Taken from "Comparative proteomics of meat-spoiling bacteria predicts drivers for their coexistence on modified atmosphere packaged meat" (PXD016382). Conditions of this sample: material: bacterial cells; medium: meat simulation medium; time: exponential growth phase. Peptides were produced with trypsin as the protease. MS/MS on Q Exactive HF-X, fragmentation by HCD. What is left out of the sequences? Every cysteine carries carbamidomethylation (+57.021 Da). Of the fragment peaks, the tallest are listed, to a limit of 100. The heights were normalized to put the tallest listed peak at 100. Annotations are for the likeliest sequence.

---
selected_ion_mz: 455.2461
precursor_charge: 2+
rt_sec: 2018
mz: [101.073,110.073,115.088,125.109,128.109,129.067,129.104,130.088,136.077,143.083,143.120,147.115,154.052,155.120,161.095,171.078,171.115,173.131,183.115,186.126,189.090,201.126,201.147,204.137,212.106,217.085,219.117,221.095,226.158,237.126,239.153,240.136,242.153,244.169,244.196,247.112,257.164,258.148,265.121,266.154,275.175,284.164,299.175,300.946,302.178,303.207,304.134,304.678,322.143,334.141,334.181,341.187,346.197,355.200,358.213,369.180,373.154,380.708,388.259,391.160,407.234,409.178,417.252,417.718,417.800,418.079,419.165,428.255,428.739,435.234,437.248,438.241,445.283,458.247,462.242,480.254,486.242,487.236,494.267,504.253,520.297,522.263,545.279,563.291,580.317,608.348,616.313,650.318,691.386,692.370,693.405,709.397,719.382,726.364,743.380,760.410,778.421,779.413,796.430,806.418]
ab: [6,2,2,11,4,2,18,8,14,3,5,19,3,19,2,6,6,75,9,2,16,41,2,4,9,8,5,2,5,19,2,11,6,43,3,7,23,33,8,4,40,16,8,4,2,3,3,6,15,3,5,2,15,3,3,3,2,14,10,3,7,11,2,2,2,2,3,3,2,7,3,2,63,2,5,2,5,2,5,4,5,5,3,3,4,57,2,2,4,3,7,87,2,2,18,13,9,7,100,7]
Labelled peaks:
- 147.12: y1
- 129.10: y1-H2O
- 189.09: a2
- 136.08: imm Y
- 130.09: y1-NH3
- 217.09: b2
- 693.41: y6
- 580.32: y5
- 204.14: y2
- 563.29: y5-NH3
- 303.21: y3
- 417.25: y4
- 186.13: y2-H2O
- 302.18: a3
Candidate: SELYNVGK
Confidence: probable, 90%
Could also be: nothing close
Modifications: none
Molecular formula: C40H64N10O14
Calculated monoisotopic mass: 908.4603 Da
Error: +19.0 ppm
Explained intensity: 10%
Bond coverage: 6 of 7
Source protein: Ribosome maturation factor RimM (rimM, A0AAW8R979)
Protein positions: 2-9
Protein's organism: Carnobacterium divergens
Measured neutral mass: 908.478 Da
Order not fixed by the main ion series: S1-E2
Further peaks fit a co-eluting peptide: LSTYGIQK/2 at m/z 455.26, with b2 201.13, y2 275.18, y3 388.26, y4 445.28, b5 522.26, y5 608.35, y6 709.40, y7 796.43